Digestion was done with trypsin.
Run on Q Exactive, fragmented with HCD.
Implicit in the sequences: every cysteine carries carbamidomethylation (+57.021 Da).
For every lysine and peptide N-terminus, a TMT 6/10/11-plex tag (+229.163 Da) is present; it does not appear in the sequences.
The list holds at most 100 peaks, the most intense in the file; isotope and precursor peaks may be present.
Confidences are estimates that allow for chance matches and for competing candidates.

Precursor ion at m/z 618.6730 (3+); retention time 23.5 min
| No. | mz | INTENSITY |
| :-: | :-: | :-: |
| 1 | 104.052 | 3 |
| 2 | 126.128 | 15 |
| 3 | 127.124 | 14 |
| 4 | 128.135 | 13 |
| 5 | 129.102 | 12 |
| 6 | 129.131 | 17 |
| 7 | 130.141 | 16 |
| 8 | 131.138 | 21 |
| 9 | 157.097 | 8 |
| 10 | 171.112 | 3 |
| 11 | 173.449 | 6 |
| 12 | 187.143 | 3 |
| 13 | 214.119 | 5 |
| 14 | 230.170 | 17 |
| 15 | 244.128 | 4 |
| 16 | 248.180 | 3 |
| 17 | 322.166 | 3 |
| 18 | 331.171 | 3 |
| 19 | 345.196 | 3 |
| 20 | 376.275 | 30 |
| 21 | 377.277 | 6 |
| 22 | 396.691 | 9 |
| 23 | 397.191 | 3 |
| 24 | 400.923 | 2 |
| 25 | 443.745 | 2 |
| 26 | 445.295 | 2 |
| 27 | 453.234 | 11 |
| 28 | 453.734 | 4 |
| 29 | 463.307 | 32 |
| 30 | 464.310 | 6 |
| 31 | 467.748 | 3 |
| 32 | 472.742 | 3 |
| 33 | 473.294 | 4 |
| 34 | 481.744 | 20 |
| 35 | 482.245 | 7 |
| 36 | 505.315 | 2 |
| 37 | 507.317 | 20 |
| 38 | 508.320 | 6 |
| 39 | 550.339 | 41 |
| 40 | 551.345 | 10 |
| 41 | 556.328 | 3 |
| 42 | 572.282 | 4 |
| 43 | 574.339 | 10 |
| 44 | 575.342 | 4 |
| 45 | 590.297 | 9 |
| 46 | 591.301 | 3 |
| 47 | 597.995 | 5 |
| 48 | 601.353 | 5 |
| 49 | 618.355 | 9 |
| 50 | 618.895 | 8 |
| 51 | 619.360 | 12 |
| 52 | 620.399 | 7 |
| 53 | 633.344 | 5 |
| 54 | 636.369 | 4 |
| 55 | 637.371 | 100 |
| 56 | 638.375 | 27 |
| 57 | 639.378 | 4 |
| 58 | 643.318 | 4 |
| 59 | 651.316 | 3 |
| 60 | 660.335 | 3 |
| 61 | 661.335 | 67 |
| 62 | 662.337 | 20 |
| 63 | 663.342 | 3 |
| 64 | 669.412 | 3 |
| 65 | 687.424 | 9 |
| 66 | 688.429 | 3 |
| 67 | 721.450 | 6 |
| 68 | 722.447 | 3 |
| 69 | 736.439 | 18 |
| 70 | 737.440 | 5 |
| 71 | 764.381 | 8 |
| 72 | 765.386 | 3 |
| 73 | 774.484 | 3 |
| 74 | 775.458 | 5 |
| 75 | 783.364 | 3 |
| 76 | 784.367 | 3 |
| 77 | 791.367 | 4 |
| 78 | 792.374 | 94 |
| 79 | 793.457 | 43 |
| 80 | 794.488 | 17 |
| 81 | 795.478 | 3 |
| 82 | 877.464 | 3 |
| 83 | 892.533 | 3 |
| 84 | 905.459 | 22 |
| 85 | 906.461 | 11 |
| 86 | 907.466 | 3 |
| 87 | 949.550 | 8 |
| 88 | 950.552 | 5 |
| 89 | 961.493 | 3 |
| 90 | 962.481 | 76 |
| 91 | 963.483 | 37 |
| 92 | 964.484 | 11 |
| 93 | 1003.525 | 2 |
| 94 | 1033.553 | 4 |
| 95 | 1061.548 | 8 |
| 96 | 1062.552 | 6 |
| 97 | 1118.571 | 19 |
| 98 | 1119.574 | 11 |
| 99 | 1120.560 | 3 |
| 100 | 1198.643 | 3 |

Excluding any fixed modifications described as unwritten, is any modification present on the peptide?
No, nothing to report.

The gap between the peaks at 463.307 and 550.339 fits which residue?
Spacing 87.032 -> serine (S), residue mass 87.032.

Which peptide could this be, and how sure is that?
DSGTAMLGVGVSSSK [firm]

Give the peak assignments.
| m/z | ion |
|---|---|
| 104.052 | Imm-M |
| 126.128 | reporter |
| 127.124 | reporter |
| 128.135 | reporter |
| 129.102 | internal GV-CO |
| 129.131 | reporter |
| 130.141 | reporter |
| 131.138 | reporter |
| 157.097 | internal GV |
| 171.112 | internal LG |
| 214.119 | internal GVG |
| 230.170 | tag ion |
| 244.128 | internal GVS |
| 345.196 | b1 |
| 376.275 | y1 |
| 377.277 | y1 isotope |
| 445.295 | y2-H2O |
| 463.307 | y2 |
| 464.310 | y2 isotope |
| 550.339 | y3 |
| 551.345 | y3 isotope |
| 572.282 | b4-H2O |
| 590.297 | b4 |
| 591.301 | b4 isotope |
| 619.360 | y4-H2O |
| 633.344 | a5 |
| 637.371 | y4 |
| 638.375 | y4 isotope |
| 639.378 | y4 2nd isotope |
| 643.318 | b5-H2O |
| 661.335 | b5 |
| 662.337 | b5 isotope |
| 663.342 | b5 2nd isotope |
| 736.439 | y5 |
| 737.440 | y5 isotope |
| 764.381 | a6 |
| 765.386 | a6 isotope |
| 792.374 | b6 |
| 793.457 | y6 |
| 877.464 | a7 |
| 892.533 | y7 |
| 905.459 | b7 |
| 906.461 | b7 isotope |
| 907.466 | b7 2nd isotope |
| 949.550 | y8 |
| 950.552 | y8 isotope |
| 962.481 | b8 |
| 963.483 | b8 isotope |
| 964.484 | b8 2nd isotope |
| 1033.553 | a9 |
| 1061.548 | b9 |
| 1062.552 | b9 isotope |
| 1118.571 | b10 |
| 1119.574 | b10 isotope |

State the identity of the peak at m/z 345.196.
At m/z 345.196: b1, corresponding to the first residue (D), charge 1+.